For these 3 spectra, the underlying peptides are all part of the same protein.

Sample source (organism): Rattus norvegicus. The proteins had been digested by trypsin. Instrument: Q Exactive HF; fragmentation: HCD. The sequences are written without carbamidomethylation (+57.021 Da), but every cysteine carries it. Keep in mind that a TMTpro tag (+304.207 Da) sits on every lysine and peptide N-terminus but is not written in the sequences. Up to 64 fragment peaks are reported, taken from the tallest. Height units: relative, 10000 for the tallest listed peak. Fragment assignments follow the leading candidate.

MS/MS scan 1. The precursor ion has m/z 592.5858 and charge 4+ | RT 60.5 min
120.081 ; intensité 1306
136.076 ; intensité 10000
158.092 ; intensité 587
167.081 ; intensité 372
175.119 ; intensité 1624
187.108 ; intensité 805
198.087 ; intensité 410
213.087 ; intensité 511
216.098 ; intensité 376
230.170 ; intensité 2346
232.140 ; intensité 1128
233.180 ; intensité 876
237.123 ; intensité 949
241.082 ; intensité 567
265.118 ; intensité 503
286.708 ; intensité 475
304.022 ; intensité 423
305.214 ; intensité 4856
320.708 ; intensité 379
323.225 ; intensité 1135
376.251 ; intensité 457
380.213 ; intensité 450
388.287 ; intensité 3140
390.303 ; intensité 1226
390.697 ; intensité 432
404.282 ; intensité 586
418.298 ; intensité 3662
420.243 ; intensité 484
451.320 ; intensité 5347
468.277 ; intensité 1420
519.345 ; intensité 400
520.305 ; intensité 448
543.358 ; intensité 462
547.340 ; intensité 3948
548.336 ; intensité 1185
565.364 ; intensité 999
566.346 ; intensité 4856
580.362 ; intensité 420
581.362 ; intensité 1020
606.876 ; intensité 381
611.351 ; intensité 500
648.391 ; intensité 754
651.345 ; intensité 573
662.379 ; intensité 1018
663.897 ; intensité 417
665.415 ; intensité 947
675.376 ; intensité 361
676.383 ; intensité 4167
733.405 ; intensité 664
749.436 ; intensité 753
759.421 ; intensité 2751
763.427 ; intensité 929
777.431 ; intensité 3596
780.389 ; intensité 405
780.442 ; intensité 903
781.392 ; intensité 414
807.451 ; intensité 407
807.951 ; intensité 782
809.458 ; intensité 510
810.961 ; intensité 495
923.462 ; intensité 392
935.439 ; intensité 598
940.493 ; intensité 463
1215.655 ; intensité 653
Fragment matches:
* 451.320 = y1
* 566.346 = y2
* 665.415 = y3
* 780.442 = y4
* 606.876 = y5++
* 663.897 = y6++
* 418.298 = b1
* 547.340 = b2
* 676.383 = b3
* 777.431 = b4
* 940.493 = b5
* 548.336 = y2-H2O
* 759.421 = b4-H2O
* 390.303 = a1
* 519.345 = a2
* 648.391 = a3
* 749.436 = a4
* 198.087 = internal TN-H2O
* 216.098 = internal TN
* 237.123 = internal TY-CO
* 265.118 = internal TY
* 662.379 = internal NKD
* 763.427 = internal TNKD
* 136.076 = imm. Y
* 305.214 = tag ion
What it could be:
1) LEETYTNKDVDK (firm)

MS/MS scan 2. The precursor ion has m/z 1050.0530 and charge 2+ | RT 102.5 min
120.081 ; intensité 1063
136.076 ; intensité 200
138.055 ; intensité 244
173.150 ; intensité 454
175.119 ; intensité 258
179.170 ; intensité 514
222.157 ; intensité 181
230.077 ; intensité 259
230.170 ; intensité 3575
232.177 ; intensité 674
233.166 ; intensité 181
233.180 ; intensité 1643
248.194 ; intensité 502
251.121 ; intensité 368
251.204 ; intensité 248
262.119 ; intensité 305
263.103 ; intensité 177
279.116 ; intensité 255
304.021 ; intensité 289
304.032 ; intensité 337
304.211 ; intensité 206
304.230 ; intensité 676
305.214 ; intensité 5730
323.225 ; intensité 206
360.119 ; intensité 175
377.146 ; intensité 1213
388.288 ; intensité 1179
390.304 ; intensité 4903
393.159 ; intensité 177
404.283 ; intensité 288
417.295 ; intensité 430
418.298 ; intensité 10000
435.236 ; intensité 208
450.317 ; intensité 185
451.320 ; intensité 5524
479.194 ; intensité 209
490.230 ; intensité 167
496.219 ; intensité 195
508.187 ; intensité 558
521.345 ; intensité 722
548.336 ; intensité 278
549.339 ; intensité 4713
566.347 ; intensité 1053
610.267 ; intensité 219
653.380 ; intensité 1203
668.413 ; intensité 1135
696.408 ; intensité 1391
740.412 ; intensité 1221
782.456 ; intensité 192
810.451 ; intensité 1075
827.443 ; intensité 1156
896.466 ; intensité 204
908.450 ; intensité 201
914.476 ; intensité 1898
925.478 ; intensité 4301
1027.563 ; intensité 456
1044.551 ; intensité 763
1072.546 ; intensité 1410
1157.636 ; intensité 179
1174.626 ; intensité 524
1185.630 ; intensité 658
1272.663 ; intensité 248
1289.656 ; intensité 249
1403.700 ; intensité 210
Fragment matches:
* 451.320 = y1
* 566.347 = y2
* 653.380 = y3
* 740.412 = y4
* 827.443 = y5
* 914.476 = y6
* 1027.563 = y7
* 1174.626 = y8
* 1289.656 = y9
* 1403.700 = y10
* 418.298 = b1
* 549.339 = b2
* 696.408 = b3
* 810.451 = b4
* 925.478 = b5
* 1072.546 = b6
* 1185.630 = b7
* 1272.663 = b8
* 548.336 = y2-H2O
* 896.466 = y6-H2O
* 908.450 = b5-NH3
* 390.304 = a1
* 521.345 = a2
* 668.413 = a3
* 782.456 = a4
* 1044.551 = a6
* 1157.636 = a7
* 230.077 = internal ND
* 251.121 = internal MF-CO
* 262.119 = internal FN
* 263.103 = internal DF
* 279.116 = internal MF
* 377.146 = internal FND
* 393.159 = internal MFN
* 490.230 = internal NDFL
* 508.187 = internal MFND
* 120.081 = imm. F
* 305.214 = tag ion
What it could be:
1) LMFNDFLSSSSDK (firm)

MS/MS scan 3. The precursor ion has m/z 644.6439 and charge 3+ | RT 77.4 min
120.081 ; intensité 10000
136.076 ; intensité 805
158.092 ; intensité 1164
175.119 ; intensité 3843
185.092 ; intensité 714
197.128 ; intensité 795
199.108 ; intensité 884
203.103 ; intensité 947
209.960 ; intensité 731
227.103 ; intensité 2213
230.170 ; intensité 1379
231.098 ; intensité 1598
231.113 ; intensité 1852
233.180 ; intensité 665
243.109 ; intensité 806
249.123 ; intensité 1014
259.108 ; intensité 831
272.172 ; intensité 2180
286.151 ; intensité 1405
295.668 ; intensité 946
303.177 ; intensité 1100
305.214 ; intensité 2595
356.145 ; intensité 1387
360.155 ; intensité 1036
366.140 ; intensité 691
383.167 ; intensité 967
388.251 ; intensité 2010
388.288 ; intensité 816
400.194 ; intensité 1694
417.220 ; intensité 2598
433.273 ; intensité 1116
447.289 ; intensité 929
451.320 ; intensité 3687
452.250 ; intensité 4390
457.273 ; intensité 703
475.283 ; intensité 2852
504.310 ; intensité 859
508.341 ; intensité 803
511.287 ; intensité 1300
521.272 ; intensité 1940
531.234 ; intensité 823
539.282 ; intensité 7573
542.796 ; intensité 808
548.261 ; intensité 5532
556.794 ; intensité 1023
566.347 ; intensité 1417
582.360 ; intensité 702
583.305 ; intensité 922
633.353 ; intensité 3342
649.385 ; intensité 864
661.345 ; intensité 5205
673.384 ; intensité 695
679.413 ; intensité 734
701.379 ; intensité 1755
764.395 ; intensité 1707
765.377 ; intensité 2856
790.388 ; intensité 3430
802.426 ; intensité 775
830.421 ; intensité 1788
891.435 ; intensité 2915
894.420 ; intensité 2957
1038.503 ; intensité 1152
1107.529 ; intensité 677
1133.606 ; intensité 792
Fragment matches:
* 175.119 = y1
* 303.177 = y2
* 417.220 = y3
* 548.261 = y4
* 661.345 = y5
* 790.388 = y6
* 891.435 = y7
* 1038.503 = y8
* 452.250 = b1
* 539.282 = b2
* 765.377 = b4
* 894.420 = b5
* 158.092 = y1-NH3
* 286.151 = y2-NH3
* 400.194 = y3-NH3
* 531.234 = y4-NH3
* 475.283 = b2-CH4SO
* 521.272 = b2-H2O
* 701.379 = b4-CH4SO
* 830.421 = b5-CH4SO
* 511.287 = a2
* 185.092 = internal SP
* 199.108 = internal PE-CO
* 203.103 = internal TE-CO
* 227.103 = internal PE
* 231.098 = internal TE
* 231.113 = internal FT-H2O
* 243.109 = internal NQ
* 249.123 = internal FT
* 356.145 = internal PEE
* 120.081 = imm. F
* 305.214 = tag ion
What it could be:
1) M[+15.9949]SPEEFTEIMNQR (firm)

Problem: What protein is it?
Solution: Hydroxymethylglutaryl-CoA synthase, mitochondrial (Hmgcs2, P22791).

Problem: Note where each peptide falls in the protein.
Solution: LMFNDFLSSSSDK (315-327), LEETYTNKDVDK (343-354), MSPEEFTEIMNQR (455-467).

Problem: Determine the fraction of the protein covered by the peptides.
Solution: 7% of the sequence (38 out of 508 residues).